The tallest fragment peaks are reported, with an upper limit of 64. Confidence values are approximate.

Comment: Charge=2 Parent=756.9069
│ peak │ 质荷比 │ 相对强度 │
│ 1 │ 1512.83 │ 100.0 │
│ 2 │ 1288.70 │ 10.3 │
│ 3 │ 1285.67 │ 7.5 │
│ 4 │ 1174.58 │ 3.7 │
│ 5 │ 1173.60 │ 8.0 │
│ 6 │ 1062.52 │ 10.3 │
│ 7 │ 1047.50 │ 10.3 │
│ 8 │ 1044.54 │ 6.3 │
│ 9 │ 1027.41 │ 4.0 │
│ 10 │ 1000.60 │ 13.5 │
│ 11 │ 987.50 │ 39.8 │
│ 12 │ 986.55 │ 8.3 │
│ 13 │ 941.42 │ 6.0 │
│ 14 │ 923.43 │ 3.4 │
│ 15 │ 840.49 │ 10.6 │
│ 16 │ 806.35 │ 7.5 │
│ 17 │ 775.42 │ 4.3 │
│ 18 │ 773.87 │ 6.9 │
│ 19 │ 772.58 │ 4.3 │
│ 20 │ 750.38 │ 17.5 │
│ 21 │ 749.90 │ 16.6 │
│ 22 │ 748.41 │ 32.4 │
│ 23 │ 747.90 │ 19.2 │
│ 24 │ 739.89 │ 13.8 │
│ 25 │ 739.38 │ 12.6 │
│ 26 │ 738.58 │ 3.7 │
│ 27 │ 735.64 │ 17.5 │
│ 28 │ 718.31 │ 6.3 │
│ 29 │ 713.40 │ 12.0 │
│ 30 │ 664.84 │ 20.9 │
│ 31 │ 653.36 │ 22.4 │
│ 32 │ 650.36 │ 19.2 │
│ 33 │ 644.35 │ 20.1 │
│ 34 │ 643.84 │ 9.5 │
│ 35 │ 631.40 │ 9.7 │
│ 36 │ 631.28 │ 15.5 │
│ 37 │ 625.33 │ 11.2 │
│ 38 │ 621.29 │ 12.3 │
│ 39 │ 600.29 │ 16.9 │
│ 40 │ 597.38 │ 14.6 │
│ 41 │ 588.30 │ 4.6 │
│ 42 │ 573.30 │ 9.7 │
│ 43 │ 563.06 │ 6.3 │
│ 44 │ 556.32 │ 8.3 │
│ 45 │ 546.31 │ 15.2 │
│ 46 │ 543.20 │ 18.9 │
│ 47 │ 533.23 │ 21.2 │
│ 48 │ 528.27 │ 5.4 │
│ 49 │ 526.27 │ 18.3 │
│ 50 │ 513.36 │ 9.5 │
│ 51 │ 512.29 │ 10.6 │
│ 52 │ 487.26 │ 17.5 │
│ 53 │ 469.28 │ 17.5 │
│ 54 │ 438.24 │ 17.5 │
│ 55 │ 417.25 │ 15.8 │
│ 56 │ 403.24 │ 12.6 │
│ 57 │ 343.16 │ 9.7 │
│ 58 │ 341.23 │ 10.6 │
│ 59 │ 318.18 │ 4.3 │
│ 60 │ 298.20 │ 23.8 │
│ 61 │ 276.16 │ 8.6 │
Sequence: QVLQGVDVENLNGK
Assignment confidence: good, 90%
Formula: C64H109N19O23 | Calculated monoisotopic mass: 1511.7944 Da | Explained intensity: 15% | Bonds covered: 4 of 13 | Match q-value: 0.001 | Neutral mass: 1511.799 Da | Order taken from the database: Q1-V2, L3-Q4, V6-L11, N12-K14
Ion assignments:
m/z 318.18: y3
m/z 469.28: b4
m/z 747.90: prec-H2O(2+)
m/z 748.41: prec-H2O(2+) iso1
m/z 987.50: y9
m/z 1044.54: y10
m/z 1285.67: y12

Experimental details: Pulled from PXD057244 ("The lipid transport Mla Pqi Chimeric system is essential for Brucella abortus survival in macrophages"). Sample source (organism): Brucella abortus. The sample: material: cell lysate; extract: Strep-tag affinity pull-down of MpcA (MagStrep XT beads). Protease for the digest: trypsin. Note that the instrument was timsTOF Pro.